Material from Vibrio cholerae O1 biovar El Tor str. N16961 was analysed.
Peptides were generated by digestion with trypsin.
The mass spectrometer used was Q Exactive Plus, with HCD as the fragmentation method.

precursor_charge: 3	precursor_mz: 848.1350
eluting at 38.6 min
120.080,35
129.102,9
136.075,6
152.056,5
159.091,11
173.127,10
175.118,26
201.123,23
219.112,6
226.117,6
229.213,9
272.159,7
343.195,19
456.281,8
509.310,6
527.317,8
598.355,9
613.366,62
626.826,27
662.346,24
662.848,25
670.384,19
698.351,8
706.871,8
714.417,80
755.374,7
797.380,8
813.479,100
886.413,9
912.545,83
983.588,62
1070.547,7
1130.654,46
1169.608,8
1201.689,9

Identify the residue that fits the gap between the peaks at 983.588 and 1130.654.
The spacing of 147.066 matches phenylalanine (F), whose residue mass is 147.068.

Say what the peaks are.
m/z 120.08: imm F
m/z 173.13: a2+
m/z 175.12: y1+
m/z 201.12: b2+
m/z 219.11: internal AF
m/z 272.16: b3+
m/z 343.20: b4+
m/z 456.28: b5+
m/z 509.31: b6-H2O+
m/z 527.32: b6+
m/z 598.36: b7+
m/z 613.37: y5+
m/z 626.83: b14-H2O++
m/z 662.35: b15-H2O++
m/z 662.85: b15-H2O++ isotope
m/z 698.35: b16-NH3++
m/z 706.87: b16++
m/z 714.42: y6+
m/z 813.48: y7+
m/z 912.55: y8+
m/z 983.59: y9+
m/z 1130.65: y10+
m/z 1169.61: b13+
m/z 1201.69: y11+

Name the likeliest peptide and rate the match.
* TVAAIAAGDKEAATAAFAVVTPILDR [99%]

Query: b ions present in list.
b2, b3, b4, b5, b6, b7, b13 and b16.